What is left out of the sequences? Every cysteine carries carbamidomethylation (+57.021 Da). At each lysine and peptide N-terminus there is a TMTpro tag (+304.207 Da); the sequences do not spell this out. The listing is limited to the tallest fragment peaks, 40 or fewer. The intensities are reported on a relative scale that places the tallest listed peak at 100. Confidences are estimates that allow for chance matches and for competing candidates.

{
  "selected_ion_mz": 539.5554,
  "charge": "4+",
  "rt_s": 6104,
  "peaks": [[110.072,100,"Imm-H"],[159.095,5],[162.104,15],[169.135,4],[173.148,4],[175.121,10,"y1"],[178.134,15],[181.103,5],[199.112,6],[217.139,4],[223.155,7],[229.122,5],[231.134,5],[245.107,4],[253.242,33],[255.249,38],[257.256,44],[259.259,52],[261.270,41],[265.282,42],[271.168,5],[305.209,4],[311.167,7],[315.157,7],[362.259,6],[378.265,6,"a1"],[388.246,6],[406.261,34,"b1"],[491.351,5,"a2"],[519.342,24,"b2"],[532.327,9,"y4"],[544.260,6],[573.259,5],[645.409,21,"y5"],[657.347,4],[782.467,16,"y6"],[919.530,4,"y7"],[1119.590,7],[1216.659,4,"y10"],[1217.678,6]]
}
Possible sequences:
1. TIPEPPPEAHHIMLLR | high, 99%
Formula: C92[13C]7H160N24[15N]2O25S; Monoisotopic mass: 2154.1944 Da; Explained intensity: 37%; Bonds covered: 8 of 15; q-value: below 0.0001; Organism: Cricetulus griseus; Measured neutral mass: 2154.192 Da; Order not shown by the fragments: P3-P6, P7-A9, M13-L15

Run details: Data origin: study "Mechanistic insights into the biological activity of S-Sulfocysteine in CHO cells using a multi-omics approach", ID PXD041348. Derived from Cricetulus griseus. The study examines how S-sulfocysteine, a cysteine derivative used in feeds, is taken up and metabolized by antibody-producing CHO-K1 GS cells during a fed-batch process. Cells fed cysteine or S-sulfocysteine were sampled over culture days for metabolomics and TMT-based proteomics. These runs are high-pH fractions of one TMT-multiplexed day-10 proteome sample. Conditions of this sample: run type: fraction series; strain: CHO-K1 GS; material: cells; extract: tryptic peptides, high pH reversed-phase fraction; fraction: fraction 3. The peptides come from proteins digested with trypsin. Acquisition instrument: timsTOF Pro.